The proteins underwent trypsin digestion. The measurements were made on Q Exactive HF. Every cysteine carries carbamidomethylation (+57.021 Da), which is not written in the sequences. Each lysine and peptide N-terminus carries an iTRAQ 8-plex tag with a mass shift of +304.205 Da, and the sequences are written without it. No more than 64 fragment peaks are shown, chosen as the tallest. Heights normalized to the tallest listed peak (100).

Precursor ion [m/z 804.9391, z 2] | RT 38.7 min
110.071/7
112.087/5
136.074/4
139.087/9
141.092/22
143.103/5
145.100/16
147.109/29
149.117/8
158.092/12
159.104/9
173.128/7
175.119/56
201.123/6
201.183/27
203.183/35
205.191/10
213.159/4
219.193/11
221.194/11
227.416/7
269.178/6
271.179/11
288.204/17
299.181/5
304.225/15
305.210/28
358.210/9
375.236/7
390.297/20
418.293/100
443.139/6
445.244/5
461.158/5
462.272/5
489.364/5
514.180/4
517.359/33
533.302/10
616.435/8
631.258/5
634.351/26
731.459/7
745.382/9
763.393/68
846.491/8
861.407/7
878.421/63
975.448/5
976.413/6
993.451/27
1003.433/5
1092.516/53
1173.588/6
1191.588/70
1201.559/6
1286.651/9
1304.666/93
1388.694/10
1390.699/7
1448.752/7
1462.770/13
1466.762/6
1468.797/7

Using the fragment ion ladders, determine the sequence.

Converting the precursor at m/z 804.9391 (2+) to neutral mass gives 1607.864 Da.

Series: y; read from: C-terminus; start: water plus a proton (19.018):
y1 175.119: +156.101 = R
y2 288.204: +113.085 = L/I
y3 375.236: +87.032 = S
y4 462.272: +87.036 = S
y5 533.302: +71.030 = A
y6 634.351: +101.049 = T
y7 763.393: +129.042 = E
y8 878.421: +115.028 = D
y9 993.451: +115.030 = D
y10 1092.516: +99.065 = V
y11 1191.588: +99.072 = V
From: last y ion; to: whole peptide (MH+); difference: 417.28 = L/I with the terminal +304.21

The b ions, taken from the N-terminus, build up from a proton (1.007):
b1 418.293: +417.286 = L/I with the terminal +304.21
b2 517.359: +99.066 = V
b3 616.435: +99.076 = V
b4 731.459: +115.024 = D
b5 846.491: +115.032 = D

It matches LVVDDETASSLR, which is 1607.867 Da by calculation. These steps cannot tell L from I.

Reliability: 99%
Identified fragments: 112.087: immonium R-NH3, 158.092: y1-NH3, 173.128: int. SL-CO, 175.119: y1, 201.123: int. SL, 271.179: y2-NH3, 288.204: y2, 358.210: y3-NH3, 375.236: y3, 390.297: a1, 418.293: b1, 445.244: y4-NH3, 462.272: y4, 489.364: a2, 517.359: b2, 533.302: y5, 616.435: b3, 634.351: y6, 731.459: b4, 745.382: y7-H2O, 763.393: y7, 846.491: b5, 861.407: y8-NH3, 878.421: y8, 975.448: y9-H2O, 976.413: y9-NH3, 993.451: y9, 1092.516: y10, 1173.588: y11-H2O, 1191.588: y11